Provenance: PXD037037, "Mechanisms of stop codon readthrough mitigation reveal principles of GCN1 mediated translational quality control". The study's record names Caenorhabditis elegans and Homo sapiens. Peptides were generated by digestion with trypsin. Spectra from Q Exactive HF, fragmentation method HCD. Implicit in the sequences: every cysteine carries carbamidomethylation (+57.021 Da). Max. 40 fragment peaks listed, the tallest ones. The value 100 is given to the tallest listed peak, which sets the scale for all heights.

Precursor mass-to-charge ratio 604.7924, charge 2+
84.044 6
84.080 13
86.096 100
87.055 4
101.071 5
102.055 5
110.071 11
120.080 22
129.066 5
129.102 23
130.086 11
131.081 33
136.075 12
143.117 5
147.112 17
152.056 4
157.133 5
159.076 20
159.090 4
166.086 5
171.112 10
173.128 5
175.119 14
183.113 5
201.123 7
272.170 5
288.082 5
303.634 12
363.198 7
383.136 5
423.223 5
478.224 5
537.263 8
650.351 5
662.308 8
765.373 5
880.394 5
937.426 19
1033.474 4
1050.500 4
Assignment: SALGDDINFEK, almost certain, 99%
Modified residues: none | Theoretical neutral mass: 1207.5721 Da | Error: -1.5 ppm | Bond coverage: 8 of 10 | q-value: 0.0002 | Order not shown by the fragments: S1-A2, F9-E10
Peak annotations: 86.096 is imm(L/I); 131.081 is a2+; 129.102 is y1-H2O+; 120.080 is imm(F); 159.076 is b2+; 937.426 is y8+; 147.112 is y1+; 84.080 is imm(K-NH3); 130.086 is y1-NH3+; 171.112 is int LG; 537.263 is y4+; 84.044 is imm(E-H2O); 765.373 is y6+; 650.351 is y5+; 880.394 is y7+; 102.055 is imm(E); 423.223 is y3+; 288.082 is int GDD; 143.117 is int LG-CO; 87.055 is imm(N); 1050.500 is y9+; 1033.474 is y9-NH3+